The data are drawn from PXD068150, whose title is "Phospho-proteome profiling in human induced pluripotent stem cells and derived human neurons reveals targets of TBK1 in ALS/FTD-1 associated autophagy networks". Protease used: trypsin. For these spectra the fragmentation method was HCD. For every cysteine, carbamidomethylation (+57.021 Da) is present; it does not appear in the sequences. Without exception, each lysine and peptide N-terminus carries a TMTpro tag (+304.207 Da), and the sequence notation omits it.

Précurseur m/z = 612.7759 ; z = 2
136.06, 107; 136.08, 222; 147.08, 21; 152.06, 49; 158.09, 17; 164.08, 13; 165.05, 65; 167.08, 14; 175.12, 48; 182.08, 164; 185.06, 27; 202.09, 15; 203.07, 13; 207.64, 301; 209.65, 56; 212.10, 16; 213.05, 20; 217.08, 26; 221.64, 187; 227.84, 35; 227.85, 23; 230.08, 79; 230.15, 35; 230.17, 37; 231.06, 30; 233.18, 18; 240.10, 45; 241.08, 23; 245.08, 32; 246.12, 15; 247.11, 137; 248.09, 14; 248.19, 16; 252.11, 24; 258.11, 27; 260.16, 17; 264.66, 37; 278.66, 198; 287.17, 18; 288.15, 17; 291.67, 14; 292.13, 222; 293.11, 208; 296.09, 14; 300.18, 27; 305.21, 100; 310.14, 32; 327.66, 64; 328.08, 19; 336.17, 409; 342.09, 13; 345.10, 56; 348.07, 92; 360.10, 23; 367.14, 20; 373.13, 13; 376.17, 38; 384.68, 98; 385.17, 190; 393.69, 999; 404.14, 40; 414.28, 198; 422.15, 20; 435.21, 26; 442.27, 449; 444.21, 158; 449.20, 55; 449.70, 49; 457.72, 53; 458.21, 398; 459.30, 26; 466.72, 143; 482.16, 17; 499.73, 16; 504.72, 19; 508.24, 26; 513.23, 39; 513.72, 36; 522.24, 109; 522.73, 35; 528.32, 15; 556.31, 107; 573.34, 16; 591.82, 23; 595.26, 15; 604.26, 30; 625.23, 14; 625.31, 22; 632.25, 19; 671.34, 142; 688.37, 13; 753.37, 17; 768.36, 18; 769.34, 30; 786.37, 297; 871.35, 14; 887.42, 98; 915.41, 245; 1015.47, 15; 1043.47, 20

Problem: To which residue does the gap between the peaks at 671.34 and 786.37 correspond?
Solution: The distance between the peaks is 115.03, which fits the residue mass of aspartate (D), 115.03.

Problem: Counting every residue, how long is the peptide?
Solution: Length: 7 residues.

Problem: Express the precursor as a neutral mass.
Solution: The value is 1223.537 Da, the product of (m/z − 1.00728) and 2.

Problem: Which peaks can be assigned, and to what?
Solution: imm. Y = 136.08; y1 = 182.08; internal DD-CO = 203.07; internal DE-CO = 217.08; internal ND = 230.08; internal DD = 231.06; internal EQ-H2O = 240.10; internal DE = 245.08; internal EQ = 258.11; y2-H2O = 292.13; y2-NH3 = 293.11; tag ion = 305.21; y2 = 310.14; internal DDE-H2O = 342.09; internal NDD = 345.10; internal DDE = 360.10; internal DEQ = 373.13; b4-H2O++ = 384.68; b4-NH3++ = 385.17; b4++ = 393.69; a1 = 414.28; y3-NH3 = 422.15; b1 = 442.27; b5-H2O++ = 449.20; b5-NH3++ = 449.70; b5++ = 458.21; b6-H2O++ = 513.23; b6-NH3++ = 513.72; b6++ = 522.24; a2 = 528.32; b2 = 556.31; p-NH3++ = 604.26; b3 = 671.34; b4-H2O = 768.36; b4-NH3 = 769.34; b4 = 786.37; a5 = 887.42; b5 = 915.41; a6 = 1015.47; b6 = 1043.47

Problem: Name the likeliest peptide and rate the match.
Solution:
  HNDDEQY [very strong, 98%]

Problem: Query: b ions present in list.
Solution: b1, b2, b3, b4, b5 and b6.

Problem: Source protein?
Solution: Heat shock protein HSP 90-alpha A2 (HSP90AA2P, Q14568), residues 154 to 160 (other genes whose proteins hold it: 3).